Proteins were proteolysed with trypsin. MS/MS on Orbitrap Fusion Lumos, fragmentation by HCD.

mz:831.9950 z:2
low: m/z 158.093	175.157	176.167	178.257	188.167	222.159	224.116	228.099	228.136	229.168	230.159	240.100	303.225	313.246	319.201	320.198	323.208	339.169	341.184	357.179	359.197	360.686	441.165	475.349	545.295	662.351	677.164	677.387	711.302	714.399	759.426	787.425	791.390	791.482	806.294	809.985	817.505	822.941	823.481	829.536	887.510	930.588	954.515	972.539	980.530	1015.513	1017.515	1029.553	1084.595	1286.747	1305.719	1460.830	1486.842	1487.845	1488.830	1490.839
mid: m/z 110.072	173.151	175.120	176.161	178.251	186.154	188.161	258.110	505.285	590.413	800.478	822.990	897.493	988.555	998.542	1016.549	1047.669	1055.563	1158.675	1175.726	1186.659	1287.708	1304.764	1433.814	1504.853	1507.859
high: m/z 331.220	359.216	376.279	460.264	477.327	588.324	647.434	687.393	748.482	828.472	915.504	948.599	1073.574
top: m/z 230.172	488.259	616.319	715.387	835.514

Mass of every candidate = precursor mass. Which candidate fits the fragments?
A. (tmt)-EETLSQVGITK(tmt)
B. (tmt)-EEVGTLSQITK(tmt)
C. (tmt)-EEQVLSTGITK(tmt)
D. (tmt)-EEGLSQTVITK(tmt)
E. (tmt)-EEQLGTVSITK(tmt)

C
Looking at matched b and y ions, we get 12 for A, 10 for B, 20 for C, 10 for D and 12 for E.

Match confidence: 0.99
Fragment annotation: y1 (376.279), y2 (477.327), y3 (590.413), y4 (647.434), y5 (748.482), y6 (835.514), y7 (948.599), y8 (1047.669), y9 (1175.726), y10 (1304.764), b1 (359.216), b2 (488.259), b3 (616.319), b4 (715.387), b5 (828.472), b6 (915.504), b7 (1016.549), b8 (1073.574), b9 (1186.659), b10 (1287.708), y6-H2O (817.505), y7-H2O (930.588), b6-H2O (897.493), b7-H2O (998.542), b8-H2O (1055.563), a1 (331.220), a2 (460.264), a3 (588.324), a4 (687.393), a5 (800.478), a6 (887.510), a7 (988.555), parent-H2O++ (822.990), parent-NH3++ (823.481), int. QV (228.136), int. EQ-H2O (240.100), int. EQ (258.110), int. EQV-H2O (339.169), int. EQV (357.179), int. LSTG (359.197), intact tag (230.172)